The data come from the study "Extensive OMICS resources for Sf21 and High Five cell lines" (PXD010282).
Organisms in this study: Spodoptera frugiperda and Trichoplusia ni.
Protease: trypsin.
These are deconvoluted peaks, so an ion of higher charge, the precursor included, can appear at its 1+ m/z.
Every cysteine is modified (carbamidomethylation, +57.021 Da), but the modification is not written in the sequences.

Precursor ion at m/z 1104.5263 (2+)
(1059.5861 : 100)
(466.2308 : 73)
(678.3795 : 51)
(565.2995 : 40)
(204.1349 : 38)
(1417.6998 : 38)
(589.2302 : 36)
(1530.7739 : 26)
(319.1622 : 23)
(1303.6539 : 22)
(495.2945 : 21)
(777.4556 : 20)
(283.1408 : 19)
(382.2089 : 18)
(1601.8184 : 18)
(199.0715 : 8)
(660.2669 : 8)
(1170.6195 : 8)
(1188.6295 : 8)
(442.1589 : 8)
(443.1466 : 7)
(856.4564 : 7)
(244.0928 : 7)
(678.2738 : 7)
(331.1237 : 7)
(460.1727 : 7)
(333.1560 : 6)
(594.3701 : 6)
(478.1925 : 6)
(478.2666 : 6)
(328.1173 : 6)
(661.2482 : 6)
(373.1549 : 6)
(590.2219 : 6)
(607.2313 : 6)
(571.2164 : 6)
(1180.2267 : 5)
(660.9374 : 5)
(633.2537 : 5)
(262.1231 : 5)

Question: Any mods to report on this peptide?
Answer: None to report.

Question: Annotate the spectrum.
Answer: 204.13 -> y2, 319.16 -> y3, 466.23 -> y4, 565.30 -> y5, 678.38 -> y6, 777.46 -> y7, 1059.59 -> y10, 1188.63 -> y11, 1303.65 -> y12, 1417.70 -> y13, 1530.77 -> y14, 1601.82 -> y15, 460.17 -> b4, 607.23 -> b5, 678.27 -> b6, 1170.62 -> y11-H2O, 199.07 -> b2-H2O, 328.12 -> b3-H2O, 442.16 -> b4-H2O, 443.15 -> b4-NH3, 589.23 -> b5-H2O, 660.27 -> b6-H2O, 661.25 -> b6-NH3, 244.09 -> int. EN, 283.14 -> int. PGQ, 331.12 -> int. SEN, 333.16 -> int. NFA, 382.21 -> int. PGQV, 478.19 -> int. SENF, 495.29 -> int. PGQVL

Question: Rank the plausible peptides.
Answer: ESENFALNDEPGQVLVFDGK 99%

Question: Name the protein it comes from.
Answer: Uncharacterized protein LOC113492339 isoform X1 (LOC113492339, A0A7E5VBF2, Trichoplusia ni), residues 317 to 336.